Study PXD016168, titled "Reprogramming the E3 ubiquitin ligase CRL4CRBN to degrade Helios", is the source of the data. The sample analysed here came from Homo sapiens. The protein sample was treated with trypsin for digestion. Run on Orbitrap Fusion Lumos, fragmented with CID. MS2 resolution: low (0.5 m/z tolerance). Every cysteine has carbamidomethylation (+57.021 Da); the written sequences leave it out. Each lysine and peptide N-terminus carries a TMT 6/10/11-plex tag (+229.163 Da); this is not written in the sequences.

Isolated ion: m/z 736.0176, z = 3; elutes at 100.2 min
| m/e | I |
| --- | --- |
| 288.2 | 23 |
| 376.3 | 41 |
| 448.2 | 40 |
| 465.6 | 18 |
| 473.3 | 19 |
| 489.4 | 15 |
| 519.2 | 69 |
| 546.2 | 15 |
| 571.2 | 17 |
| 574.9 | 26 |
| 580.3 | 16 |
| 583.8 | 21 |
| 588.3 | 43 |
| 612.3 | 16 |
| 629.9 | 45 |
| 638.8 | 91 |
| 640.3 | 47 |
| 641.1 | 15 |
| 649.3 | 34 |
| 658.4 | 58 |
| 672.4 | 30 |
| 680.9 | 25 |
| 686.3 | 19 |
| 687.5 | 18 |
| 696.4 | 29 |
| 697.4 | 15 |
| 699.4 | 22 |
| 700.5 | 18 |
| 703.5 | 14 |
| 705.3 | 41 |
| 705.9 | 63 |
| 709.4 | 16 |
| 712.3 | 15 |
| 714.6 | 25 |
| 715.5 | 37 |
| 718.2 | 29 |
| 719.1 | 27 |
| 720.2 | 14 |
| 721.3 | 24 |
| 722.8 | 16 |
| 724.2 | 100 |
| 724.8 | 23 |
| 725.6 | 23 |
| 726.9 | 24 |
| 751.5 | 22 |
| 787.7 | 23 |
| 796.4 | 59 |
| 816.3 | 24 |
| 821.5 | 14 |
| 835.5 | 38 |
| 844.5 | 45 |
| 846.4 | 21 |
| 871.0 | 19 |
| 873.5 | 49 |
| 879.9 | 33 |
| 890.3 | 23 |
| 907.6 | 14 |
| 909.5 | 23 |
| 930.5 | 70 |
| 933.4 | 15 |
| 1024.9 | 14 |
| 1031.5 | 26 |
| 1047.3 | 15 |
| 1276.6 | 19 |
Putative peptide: D[-18.0106]DGISFSNQTGPAWAGSER
Assignment confidence: 0.35
Not ruled out: DD[-18.0106]GISFSNQTGPAWAGSER, 0.35; DDGIS[-18.0106]FSNQTGPAWAGSER, 0.15; other, 0.15
Source protein: Eukaryotic translation initiation factor 2 subunit 2 (EIF2S2, P20042) | Species: Homo sapiens | Precursor neutral mass: 2205.031 Da
Matched peaks, assuming the first: 638.8: b10^2+, 930.5: y9, 519.2: y5, 658.4: b11-18^2+, 873.5: y8, 629.9: b10-18^2+, 844.5: b14^2+, 588.3: b9^2+, 705.3: y6, 448.2: y4, 835.5: b14-18^2+, 879.9: b15^2+, 1031.5: y10, 680.9: y13^2+, 699.4: b5, 751.5: b13^2+, 846.4: b6, 1276.6: b10, 871.0: b15-18^2+, 465.6: y9^2+, 580.3: y11^2+, 612.3: b4, 1047.3: b8, 933.4: b7